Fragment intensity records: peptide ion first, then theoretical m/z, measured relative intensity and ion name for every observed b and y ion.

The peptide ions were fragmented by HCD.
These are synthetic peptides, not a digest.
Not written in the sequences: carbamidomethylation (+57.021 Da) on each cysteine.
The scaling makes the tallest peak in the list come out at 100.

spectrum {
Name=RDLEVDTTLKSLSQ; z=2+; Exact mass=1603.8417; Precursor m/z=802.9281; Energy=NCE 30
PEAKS
147.076 ... 33 <y1>
234.108 ... 63 <y2>
272.135 ... 7 <b2>
347.193 ... 7 <y3>
434.225 ... 11 <y4>
514.262 ... 15 <b4>
562.320 ... 30 <y5>
586.320 ... 4 <b10^2>
613.330 ... 19 <b5>
629.836 ... 78 <b11^2>
675.404 ... 7 <y6>
686.378 ... 37 <b12^2>
728.357 ... 48 <b6>
729.894 ... 26 <b13^2>
829.405 ... 15 <b7>
877.499 ... 11 <y8>
930.453 ... 37 <b8>
1043.537 ... 100 <b9>
1171.632 ... 44 <b10>
1258.664 ... 4 <b11>
1371.748 ... 4 <b12>
}

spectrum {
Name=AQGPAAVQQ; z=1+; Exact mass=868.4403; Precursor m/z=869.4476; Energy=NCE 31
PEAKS
147.076 ... 33 <y1>
257.124 ... 59 <b3>
275.135 ... 100 <y2>
354.177 ... 28 <b4>
425.214 ... 64 <b5>
496.251 ... 100 <b6>
595.320 ... 97 <b7>
613.330 ... 46 <y6>
670.352 ... 82 <y7>
723.378 ... 31 <b8>
}

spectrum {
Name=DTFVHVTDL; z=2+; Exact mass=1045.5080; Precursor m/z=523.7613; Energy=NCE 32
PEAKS
132.102 ... 100 <y1>
217.082 ... 72 <b2>
247.129 ... 59 <y2>
348.177 ... 5 <y3>
350.177 ... 9 <b6^2>
364.150 ... 16 <b3>
400.701 ... 3 <b7^2>
447.245 ... 5 <y4>
463.219 ... 7 <b4>
584.304 ... 71 <y5>
600.278 ... 63 <b5>
683.372 ... 31 <y6>
699.346 ... 82 <b6>
800.394 ... 21 <b7>
830.441 ... 47 <y7>
915.421 ... 43 <b8>
}

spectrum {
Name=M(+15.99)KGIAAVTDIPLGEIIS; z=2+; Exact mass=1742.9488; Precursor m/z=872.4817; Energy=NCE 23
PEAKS
219.134 ... 8 <y2>
276.138 ... 2 <b2>
332.218 ... 5 <y3>
446.243 ... 6 <b4>
517.280 ... 7 <b5>
518.282 ... 4 <y5>
557.302 ... 1 <b11^2>
588.317 ... 8 <b6>
613.844 ... 2 <b12^2>
642.355 ... 3 <b13^2>
687.386 ... 23 <b7>
706.876 ... 74 <b14^2>
728.419 ... 50 <y7>
763.418 ... 100 <b15^2>
788.433 ... 5 <b8>
819.960 ... 45 <b16^2>
841.503 ... 4 <y8>
903.460 ... 5 <b9>
956.530 ... 1 <y9>
1016.544 ... 39 <b10>
1057.578 ... 6 <y10>
1156.646 ... 2 <y11>
1226.681 ... 5 <b12>
1227.683 ... 3 <y12>
1283.703 ... 1 <b13>
1298.720 ... 1 <y13>
1412.745 ... 7 <b14>
1525.829 ... 4 <b15>
}

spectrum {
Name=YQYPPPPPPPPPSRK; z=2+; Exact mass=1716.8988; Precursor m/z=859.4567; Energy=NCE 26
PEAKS
292.129 ... 10 <b2>
438.259 ... 5 <y8^2>
455.193 ... 3 <b3>
486.785 ... 4 <y9^2>
487.299 ... 1 <y4>
535.311 ... 31 <y10^2>
552.245 ... 2 <b4>
583.838 ... 18 <y11^2>
584.352 ... 5 <y5>
632.364 ... 100 <y12^2>
649.298 ... 2 <b5>
681.404 ... 1 <y6>
713.896 ... 16 <y13^2>
746.351 ... 1 <b6>
778.457 ... 2 <y7>
875.510 ... 2 <y8>
972.562 ... 5 <y9>
1069.615 ... 8 <y10>
1166.668 ... 15 <y11>
1263.721 ... 9 <y12>
1426.784 ... 2 <y13>
}

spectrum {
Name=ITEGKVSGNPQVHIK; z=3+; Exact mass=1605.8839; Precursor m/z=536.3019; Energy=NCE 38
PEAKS
147.113 ... 40 <y1>
215.139 ... 34 <b2>
260.197 ... 39 <y2>
361.221 ... 40 <y6^2>
397.256 ... 97 <y3>
496.324 ... 37 <y4>
603.851 ... 11 <y11^2>
624.383 ... 17 <y5>
628.366 ... 6 <b6>
632.362 ... 23 <y12^2>
674.354 ... 2 <b13^2>
721.436 ... 100 <y6>
747.407 ... 19 <y14^2>
835.478 ... 9 <y7>
886.463 ... 4 <b9>
892.500 ... 32 <y8>
979.532 ... 92 <y9>
1078.600 ... 43 <y10>
1263.717 ... 3 <y12>
}

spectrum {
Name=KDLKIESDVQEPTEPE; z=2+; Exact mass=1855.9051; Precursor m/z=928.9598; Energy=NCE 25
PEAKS
148.060 ... 3 <y1>
244.129 ... 3 <b2>
245.113 ... 100 <y2>
374.156 ... 3 <y3>
485.308 ... 3 <b4>
572.256 ... 34 <y5>
598.392 ... 5 <b5>
643.335 ... 5 <b11^2>
691.862 ... 3 <b12^2>
701.299 ... 5 <y6>
727.435 ... 5 <b6>
742.386 ... 5 <b13^2>
806.907 ... 50 <b14^2>
807.399 ... 23 <y14^2>
814.467 ... 2 <b7>
829.357 ... 3 <y7>
855.433 ... 8 <b15^2>
1028.562 ... 9 <b9>
1156.621 ... 11 <b10>
1285.663 ... 41 <b11>
1483.764 ... 3 <b13>
1612.807 ... 27 <b14>
1613.791 ... 12 <y14>
}

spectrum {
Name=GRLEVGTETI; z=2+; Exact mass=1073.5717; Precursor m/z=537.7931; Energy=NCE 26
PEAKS
132.102 ... 25 <y1>
233.150 ... 50 <y2>
357.201 ... 3 <b7^2>
362.192 ... 2 <y3>
421.722 ... 6 <b8^2>
456.257 ... 9 <b4>
463.240 ... 18 <y4>
472.246 ... 17 <b9^2>
555.325 ... 18 <b5>
612.346 ... 11 <b6>
619.330 ... 3 <y6>
713.394 ... 25 <b7>
842.437 ... 100 <b8>
943.484 ... 43 <b9>
}

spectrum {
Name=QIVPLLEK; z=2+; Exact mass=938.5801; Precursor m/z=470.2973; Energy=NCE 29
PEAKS
147.113 ... 11 <y1>
242.150 ... 9 <b2>
276.155 ... 9 <y2>
300.192 ... 38 <y5^2>
341.218 ... 2 <b3>
349.726 ... 6 <y6^2>
389.239 ... 11 <y3>
502.324 ... 6 <y4>
599.376 ... 100 <y5>
698.445 ... 40 <y6>
793.482 ... 1 <b7>
811.529 ... 4 <y7>
}

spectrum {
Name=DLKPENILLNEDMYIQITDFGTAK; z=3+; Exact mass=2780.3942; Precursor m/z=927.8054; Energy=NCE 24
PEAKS
376.219 ... 10 <y4>
523.287 ... 10 <y5>
638.314 ... 20 <y6>
640.348 ... 20 <b11^2>
697.862 ... 20 <b12^2>
739.362 ... 80 <y7>
810.436 ... 30 <b7>
844.914 ... 20 <b14^2>
852.446 ... 60 <y8>
923.520 ... 20 <b8>
980.505 ... 100 <y9>
1022.027 ... 20 <b17^2>
1036.604 ... 20 <b9>
1093.589 ... 60 <y10>
1256.652 ... 20 <y11>
1525.757 ... 20 <b13>
}